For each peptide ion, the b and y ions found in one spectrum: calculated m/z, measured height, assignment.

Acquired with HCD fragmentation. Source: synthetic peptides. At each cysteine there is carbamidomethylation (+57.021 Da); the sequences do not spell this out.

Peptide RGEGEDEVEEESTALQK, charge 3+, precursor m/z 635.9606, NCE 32
147.113 : 90 [y_1]
265.122 : 10 [b_5²⁺]
275.171 : 120 [y_2]
343.172 : 40 [b_3]
387.157 : 40 [b_7²⁺]
388.255 : 130 [y_3]
400.194 : 10 [b_4]
436.691 : 20 [b_8²⁺]
459.293 : 130 [y_4]
501.212 : 30 [b_9²⁺]
529.237 : 110 [b_5]
560.340 : 110 [y_5]
565.733 : 20 [b_10²⁺]
644.263 : 350 [b_6]
647.372 : 290 [y_6]
773.306 : 1000 [b_7]
776.415 : 200 [y_7]
872.374 : 390 [b_8]
905.457 : 220 [y_8]
1001.417 : 230 [b_9]
1034.500 : 190 [y_9]
1130.460 : 80 [b_10]
1133.568 : 20 [y_10]
1259.502 : 20 [b_11]

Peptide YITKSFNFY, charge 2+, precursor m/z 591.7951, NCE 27
182.081 : 610 [y_1]
277.155 : 350 [b_2]
329.150 : 340 [y_2]
378.202 : 60 [b_3]
427.724 : 50 [b_7²⁺]
443.193 : 20 [y_3]
501.258 : 40 [b_8²⁺]
506.297 : 30 [b_4]
590.261 : 20 [y_4]
593.329 : 30 [b_5]
677.293 : 20 [y_5]
740.398 : 50 [b_6]
805.388 : 90 [y_6]
854.441 : 460 [b_7]
906.436 : 1000 [y_7]
1001.509 : 170 [b_8]
1019.520 : 90 [y_8]

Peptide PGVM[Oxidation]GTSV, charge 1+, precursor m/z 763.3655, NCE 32
155.081 : 420 [b_2]
205.118 : 120 [y_2]
254.150 : 660 [b_3]
401.185 : 1000 [b_4]
458.207 : 150 [b_5]
510.223 : 190 [y_5]
559.254 : 130 [b_6]
646.286 : 190 [b_7]

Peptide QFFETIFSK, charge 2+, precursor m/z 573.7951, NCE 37
147.113 : 370 [y_1]
234.145 : 860 [y_2]
276.134 : 100 [b_2]
298.176 : 20 [y_5²⁺]
381.213 : 1000 [y_3]
423.203 : 40 [b_3]
494.297 : 240 [y_4]
552.245 : 10 [b_4]
595.345 : 480 [y_5]
724.388 : 360 [y_6]
871.456 : 320 [y_7]
1018.524 : 40 [y_8]

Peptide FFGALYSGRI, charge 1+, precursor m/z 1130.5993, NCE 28
288.203 : 80 [y_2]
295.144 : 60 [b_2]
345.224 : 140 [y_3]
352.166 : 150 [b_3]
423.203 : 420 [b_4]
432.257 : 170 [y_4]
536.287 : 400 [b_5]
595.320 : 240 [y_5]
699.350 : 360 [b_6]
708.404 : 100 [y_6]
779.441 : 60 [y_7]
786.382 : 90 [b_7]
836.462 : 130 [y_8]
843.404 : 60 [b_8]
999.505 : 1000 [b_9]

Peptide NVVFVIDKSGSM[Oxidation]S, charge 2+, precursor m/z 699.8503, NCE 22
214.119 : 880 [b_2]
253.085 : 80 [y_2]
313.187 : 1000 [b_3]
340.117 : 50 [y_3]
397.139 : 40 [y_4]
460.255 : 460 [b_4]
470.226 : 20 [y_9²⁺]
484.171 : 80 [y_5]
543.760 : 40 [y_10²⁺]
559.324 : 390 [b_5]
573.811 : 10 [b_11²⁺]
593.295 : 180 [y_11²⁺]
612.266 : 110 [y_6]
642.829 : 20 [y_12²⁺]
647.329 : 40 [b_12²⁺]
672.408 : 140 [b_6]
727.293 : 410 [y_7]
787.435 : 40 [b_7]
840.377 : 700 [y_8]
915.530 : 30 [b_8]
939.445 : 500 [y_9]
1002.562 : 40 [b_9]
1059.583 : 50 [b_10]
1086.514 : 910 [y_10]
1146.615 : 50 [b_11]
1185.582 : 430 [y_11]

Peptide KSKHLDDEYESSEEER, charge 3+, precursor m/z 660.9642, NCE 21
175.119 : 50 [y_1]
304.162 : 140 [y_2]
325.143 : 30 [y_5²⁺]
344.229 : 90 [b_3]
355.203 : 70 [b_6²⁺]
368.659 : 50 [y_6²⁺]
412.717 : 150 [b_7²⁺]
477.238 : 200 [b_8²⁺]
514.712 : 60 [y_8²⁺]
558.770 : 520 [b_9²⁺]
562.247 : 130 [y_4]
623.291 : 1000 [b_10²⁺]
649.279 : 350 [y_5]
666.807 : 320 [b_11²⁺]
709.399 : 40 [b_6]
710.323 : 60 [b_12²⁺]
736.311 : 650 [y_6]
750.802 : 30 [y_12²⁺]
774.844 : 80 [b_13²⁺]
819.332 : 190 [y_13²⁺]
839.366 : 150 [b_14²⁺]
865.353 : 280 [y_7]
903.887 : 40 [b_15²⁺]
926.895 : 160 [y_15²⁺]
953.469 : 70 [b_8]
1028.417 : 80 [y_8]
1116.532 : 50 [b_9]
1157.459 : 60 [y_9]
1245.575 : 30 [b_10]

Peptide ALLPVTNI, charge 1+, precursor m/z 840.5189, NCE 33
185.128 : 260 [b_2]
298.213 : 110 [b_3]
347.193 : 330 [y_3]
395.265 : 110 [b_4]
494.334 : 70 [b_5]
543.314 : 1000 [y_5]
656.398 : 140 [y_6]